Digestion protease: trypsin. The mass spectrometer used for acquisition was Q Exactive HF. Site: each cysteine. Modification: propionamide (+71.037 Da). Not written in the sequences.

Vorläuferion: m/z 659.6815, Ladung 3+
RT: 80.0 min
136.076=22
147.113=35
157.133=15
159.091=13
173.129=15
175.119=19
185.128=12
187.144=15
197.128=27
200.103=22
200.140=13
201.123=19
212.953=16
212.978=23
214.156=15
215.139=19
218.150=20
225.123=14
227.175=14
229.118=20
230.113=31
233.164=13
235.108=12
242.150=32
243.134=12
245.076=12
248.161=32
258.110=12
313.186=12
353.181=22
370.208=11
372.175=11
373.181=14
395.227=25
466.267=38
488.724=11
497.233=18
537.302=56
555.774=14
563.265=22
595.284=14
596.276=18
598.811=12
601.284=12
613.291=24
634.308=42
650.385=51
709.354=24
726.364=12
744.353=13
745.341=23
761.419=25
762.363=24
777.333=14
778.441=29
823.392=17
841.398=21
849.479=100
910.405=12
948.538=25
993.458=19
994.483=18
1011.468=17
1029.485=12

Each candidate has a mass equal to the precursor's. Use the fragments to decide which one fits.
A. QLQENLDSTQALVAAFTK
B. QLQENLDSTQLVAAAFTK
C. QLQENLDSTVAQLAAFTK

C

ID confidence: very high
Marked peaks: 147.113 y(1) | 248.161 y(2) | 395.227 y(3) | 466.267 y(4) | 537.302 y(5) | 650.385 y(6) | 778.441 y(7) | 849.479 y(8) | 948.538 y(9) | 242.150 b(2) | 370.208 b(3) | 613.291 b(5) | 726.364 b(6) | 841.398 b(7) | 1029.485 b(9) | 761.419 y(7)-17 | 225.123 b(2)-17 | 353.181 b(3)-17 | 595.284 b(5)-18 | 596.276 b(5)-17 | 709.354 b(6)-17 | 823.392 b(7)-18 | 1011.468 b(9)-18 | 214.156 a(2) | 157.133 int. LA-28 | 173.129 int. TV-28 | 185.128 int. LA | 200.103 int. AQ | 201.123 int. TV | 229.118 int. LD | 230.113 int. QE-28 | 258.110 int. QE | 313.186 int. AQL